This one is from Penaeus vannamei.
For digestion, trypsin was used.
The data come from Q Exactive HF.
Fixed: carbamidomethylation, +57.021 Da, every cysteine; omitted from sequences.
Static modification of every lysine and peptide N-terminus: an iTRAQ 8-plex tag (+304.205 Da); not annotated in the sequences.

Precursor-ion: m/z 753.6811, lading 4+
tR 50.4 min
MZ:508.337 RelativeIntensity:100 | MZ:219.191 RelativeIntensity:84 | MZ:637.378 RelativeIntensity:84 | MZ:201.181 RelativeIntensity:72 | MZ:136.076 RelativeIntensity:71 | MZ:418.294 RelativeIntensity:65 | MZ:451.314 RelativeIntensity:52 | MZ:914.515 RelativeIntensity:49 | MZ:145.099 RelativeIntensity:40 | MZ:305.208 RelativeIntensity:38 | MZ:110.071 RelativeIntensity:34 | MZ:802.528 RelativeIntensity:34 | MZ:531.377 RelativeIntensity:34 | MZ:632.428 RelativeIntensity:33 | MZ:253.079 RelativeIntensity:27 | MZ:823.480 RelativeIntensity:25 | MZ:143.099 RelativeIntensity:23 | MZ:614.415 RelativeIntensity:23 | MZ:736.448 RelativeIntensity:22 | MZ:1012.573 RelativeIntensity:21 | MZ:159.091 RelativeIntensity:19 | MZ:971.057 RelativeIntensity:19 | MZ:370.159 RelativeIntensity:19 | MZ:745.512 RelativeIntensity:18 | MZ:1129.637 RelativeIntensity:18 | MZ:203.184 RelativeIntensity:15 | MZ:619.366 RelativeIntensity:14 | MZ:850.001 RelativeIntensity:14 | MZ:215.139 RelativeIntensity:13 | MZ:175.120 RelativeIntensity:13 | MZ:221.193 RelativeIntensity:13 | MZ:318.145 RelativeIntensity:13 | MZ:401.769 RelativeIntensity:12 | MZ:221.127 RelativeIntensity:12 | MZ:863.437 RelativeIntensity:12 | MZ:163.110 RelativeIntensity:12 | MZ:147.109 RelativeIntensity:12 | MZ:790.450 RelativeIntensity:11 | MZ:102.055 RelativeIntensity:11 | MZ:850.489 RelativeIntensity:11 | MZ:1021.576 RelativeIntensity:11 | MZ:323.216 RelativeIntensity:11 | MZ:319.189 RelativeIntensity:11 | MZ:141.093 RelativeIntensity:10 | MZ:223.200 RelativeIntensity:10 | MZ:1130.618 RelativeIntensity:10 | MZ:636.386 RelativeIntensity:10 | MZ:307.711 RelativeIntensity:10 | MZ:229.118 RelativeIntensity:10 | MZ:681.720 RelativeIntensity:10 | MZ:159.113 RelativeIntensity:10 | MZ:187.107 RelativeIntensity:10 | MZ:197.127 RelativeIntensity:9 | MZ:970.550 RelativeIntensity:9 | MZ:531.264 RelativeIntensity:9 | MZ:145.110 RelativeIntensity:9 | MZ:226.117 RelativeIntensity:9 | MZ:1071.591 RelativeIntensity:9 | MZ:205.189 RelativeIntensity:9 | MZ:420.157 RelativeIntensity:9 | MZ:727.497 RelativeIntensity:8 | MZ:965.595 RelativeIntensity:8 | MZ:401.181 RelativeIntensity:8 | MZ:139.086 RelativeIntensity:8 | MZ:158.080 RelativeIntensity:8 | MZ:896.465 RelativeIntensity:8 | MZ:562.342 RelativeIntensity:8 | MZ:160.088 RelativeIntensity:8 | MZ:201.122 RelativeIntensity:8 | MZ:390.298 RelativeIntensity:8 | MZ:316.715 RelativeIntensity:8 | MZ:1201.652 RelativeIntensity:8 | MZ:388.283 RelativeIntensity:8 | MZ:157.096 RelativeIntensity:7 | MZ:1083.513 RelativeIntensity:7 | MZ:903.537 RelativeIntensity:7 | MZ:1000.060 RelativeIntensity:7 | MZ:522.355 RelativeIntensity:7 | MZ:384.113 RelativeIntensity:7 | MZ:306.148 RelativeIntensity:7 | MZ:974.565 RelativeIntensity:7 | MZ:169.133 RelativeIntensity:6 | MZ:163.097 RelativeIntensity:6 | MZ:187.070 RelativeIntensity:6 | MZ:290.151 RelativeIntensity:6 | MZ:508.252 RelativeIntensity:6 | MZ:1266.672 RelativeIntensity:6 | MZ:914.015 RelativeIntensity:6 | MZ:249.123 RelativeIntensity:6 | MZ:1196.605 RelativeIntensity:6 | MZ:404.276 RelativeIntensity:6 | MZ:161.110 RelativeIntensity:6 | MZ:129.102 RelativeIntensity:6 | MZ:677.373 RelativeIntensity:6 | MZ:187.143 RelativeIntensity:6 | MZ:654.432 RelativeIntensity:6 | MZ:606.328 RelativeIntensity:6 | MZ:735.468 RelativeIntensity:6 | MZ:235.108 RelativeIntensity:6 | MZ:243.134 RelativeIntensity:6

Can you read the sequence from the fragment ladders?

A precursor at m/z 753.6811 with charge 4+ means a neutral mass of 3010.695 Da.

y-ion series, C-terminus onward, starting at 19.018 (water plus a proton):
y1 451.314: +432.296 = K(+304.21)
y2 508.337: +57.023 = G
y3 637.378: +129.041 = E
y4 736.448: +99.070 = V
y5 823.480: +87.032 = S
y6 970.550: +147.070 = F
y7 1071.591: +101.041 = T
Remainder from the last y ion to MH+: 1940.11 = an unresolved gap

b series | from N-terminus | start H+ (1.007):
b1 418.294: +417.287 = L/I with the terminal +304.21
b2 531.377: +113.083 = L/I
b3 632.428: +101.051 = T
b4 745.512: +113.084 = L/I
b5 802.528: +57.016 = G
b6 965.595: +163.067 = Y
b 1266.672: +301.077 = an unresolved gap

b 1266.672 plus y 1071.591 differs from the neutral mass plus two protons by 674.45 = an unresolved gap

Result: LLTLGY[301.077][674.45]TFSVEGK, incomplete where a mass is shown. L is written for L/I.

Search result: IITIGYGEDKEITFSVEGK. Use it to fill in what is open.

301.077: GED, 301.091 by calculation
674.45: K(+304.21)EI, 674.427 by calculation
Whole peptide: calculated 3010.699 Da, measured 3010.695.

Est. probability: 99%
Peak annotations:
m/z 508.337: y2
m/z 637.378: y3
m/z 136.076: imm. Y
m/z 418.294: b1
m/z 451.314: y1
m/z 914.515: b11^2
m/z 305.208: whole tag
m/z 802.528: b5
m/z 531.377: b2
m/z 632.428: b3
m/z 823.480: y5
m/z 614.415: b3-H2O
m/z 736.448: y4
m/z 1012.573: b13-H2O^2
m/z 971.057: b12^2
m/z 745.512: b4
m/z 1129.637: b15-H2O^2
m/z 619.366: y3-H2O
m/z 850.001: b10^2
m/z 215.139: int IT
m/z 221.127: int TF-CO
m/z 102.055: imm. E
m/z 1021.576: b13^2
m/z 319.189: y3^2
m/z 229.118: int VE
m/z 159.113: int SV-CO
m/z 187.107: int SV
m/z 197.127: int IT-H2O
m/z 970.550: y6
m/z 1071.591: y7
m/z 727.497: b4-H2O
m/z 965.595: b6
m/z 201.122: int VE-CO
m/z 390.298: a1
m/z 187.070: int GE
m/z 1266.672: b9
m/z 249.123: int TF
m/z 677.373: int EDK
m/z 187.143: int IT-CO
m/z 235.108: int FS
m/z 243.134: int EI